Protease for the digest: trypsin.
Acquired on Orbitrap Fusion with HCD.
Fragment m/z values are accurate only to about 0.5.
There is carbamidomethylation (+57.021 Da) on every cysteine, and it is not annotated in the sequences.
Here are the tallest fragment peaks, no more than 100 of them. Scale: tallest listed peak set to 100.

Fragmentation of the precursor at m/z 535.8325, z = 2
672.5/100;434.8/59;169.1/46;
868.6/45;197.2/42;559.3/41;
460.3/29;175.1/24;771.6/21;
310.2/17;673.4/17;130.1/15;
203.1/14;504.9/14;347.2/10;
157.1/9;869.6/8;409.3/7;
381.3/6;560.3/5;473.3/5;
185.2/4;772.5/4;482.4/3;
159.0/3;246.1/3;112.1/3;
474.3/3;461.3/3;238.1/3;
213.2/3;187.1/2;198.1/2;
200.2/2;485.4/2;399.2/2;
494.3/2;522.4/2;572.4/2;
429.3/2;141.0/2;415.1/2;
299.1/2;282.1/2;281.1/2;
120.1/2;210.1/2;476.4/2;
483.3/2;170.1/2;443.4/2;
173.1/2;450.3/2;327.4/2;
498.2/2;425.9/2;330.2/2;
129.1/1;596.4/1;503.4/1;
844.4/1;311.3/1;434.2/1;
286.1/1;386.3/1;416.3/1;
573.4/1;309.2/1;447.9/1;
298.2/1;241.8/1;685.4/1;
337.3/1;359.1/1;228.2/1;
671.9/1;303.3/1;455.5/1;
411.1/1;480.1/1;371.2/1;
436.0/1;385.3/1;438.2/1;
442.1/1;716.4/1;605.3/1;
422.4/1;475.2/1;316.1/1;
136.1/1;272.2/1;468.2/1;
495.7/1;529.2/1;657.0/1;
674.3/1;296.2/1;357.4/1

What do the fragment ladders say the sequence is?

Neutral precursor mass: 1069.650 Da, from m/z 535.8325 at charge 2+.

From a start of water plus a proton (19.018), the y ions read from the C-terminal end:
y2 246.1: +227.1 = a mass that would fit A + R, or K/Q + V, or L/I + N
y3 347.2: +101.1 = T
y4 460.3: +113.1 = L/I
y5 559.3: +99.0 = V
y6 672.5: +113.2 = L/I
y7 771.6: +99.1 = V
y8 868.6: +97.0 = P
What is left from the last y ion to MH+: 202.1 = a mass that would fit A + M, or D + S, or T + T

The b series goes from the N-terminus, and its starting value is a proton (1.007):
b2 203.1: +202.1 = a mass that would fit A + M, or D + S, or T + T
b4 399.2: +196.1 = a mass that would fit P + V

Combined: {202.1}PVLVLT{227.1}. These steps give only the mass of each gap. L stands for leucine or isoleucine, which have the same mass.

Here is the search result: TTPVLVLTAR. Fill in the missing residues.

202.1 Da is TT, whose residues add up to 202.095.
227.1 Da is AR, whose residues add up to 227.138.
Its calculated mass is 1069.650 Da, and the precursor gives 1069.650.

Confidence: 99%
Peak identities: 157.1 y1-H2O+, 175.1 y1+ or a2+, 185.2 b2-H2O+, 203.1 b2+, 246.1 y2+, 347.2 y3+, 381.3 b4-H2O+, 399.2 b4+, 434.8 y8++, 460.3 y4+, 461.3 y4+ isotope, 485.4 y9++, 494.3 b5-H2O+, 559.3 y5+, 560.3 y5+ isotope, 672.5 y6+, 673.4 y6+ isotope, 771.6 y7+, 772.5 y7+ isotope, 868.6 y8+, 869.6 y8+ isotope